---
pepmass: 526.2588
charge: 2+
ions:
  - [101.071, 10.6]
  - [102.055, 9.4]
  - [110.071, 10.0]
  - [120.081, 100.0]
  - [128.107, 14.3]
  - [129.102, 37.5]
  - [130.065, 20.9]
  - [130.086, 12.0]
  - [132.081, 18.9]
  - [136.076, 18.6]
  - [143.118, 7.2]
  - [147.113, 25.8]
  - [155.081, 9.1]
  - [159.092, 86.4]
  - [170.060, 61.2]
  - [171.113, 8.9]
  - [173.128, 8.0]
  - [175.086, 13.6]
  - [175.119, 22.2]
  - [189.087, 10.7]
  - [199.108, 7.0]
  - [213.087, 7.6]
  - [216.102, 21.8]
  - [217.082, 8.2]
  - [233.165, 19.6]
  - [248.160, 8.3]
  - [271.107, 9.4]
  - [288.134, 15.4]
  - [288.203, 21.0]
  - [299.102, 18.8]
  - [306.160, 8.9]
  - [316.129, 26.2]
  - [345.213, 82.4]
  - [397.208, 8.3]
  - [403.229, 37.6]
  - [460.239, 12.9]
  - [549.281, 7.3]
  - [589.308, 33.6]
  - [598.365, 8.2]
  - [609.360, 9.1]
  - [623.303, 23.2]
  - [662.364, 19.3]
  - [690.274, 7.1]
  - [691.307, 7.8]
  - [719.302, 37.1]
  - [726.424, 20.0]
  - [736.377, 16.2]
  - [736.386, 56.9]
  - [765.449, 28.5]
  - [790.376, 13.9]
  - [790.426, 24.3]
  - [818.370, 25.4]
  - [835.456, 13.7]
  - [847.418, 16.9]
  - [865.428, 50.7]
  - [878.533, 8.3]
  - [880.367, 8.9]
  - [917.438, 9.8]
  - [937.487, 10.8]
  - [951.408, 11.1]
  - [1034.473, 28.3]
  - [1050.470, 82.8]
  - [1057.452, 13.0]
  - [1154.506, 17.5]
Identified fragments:
102.055 → imm(E)
129.102 → y1-H2O
130.086 → y1-NH3
136.076 → imm(Y)
147.113 → y1
159.092 → imm(W)
248.160 → y2
288.134 → a2
316.129 → b2
345.213 → y3
460.239 → y4
623.303 → y5
736.386 → y6
847.418 → y7-H2O
865.428 → y7
Peptide: WEIYDPTK (prob. 99%)
Mods: none
Formula: C50H70N10O15
Calculated monoisotopic mass: 1050.5022 Da
Matched intensity: 34%
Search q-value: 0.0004
Observed mass: 1050.503 Da

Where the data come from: Sample organism: Nicotiana benthamiana. Sample conditions: material: leaf nuclear fractions and isolated Cajal bodies; extract: fluorescence-activated sorted nuclei and particles, crosslink reversed; method: label-free, Orbitrap Exploris 480, top20 HCD; pooled peak list. Digest: trypsin. The software merged each recognised isotope cluster into one peak at charge 1.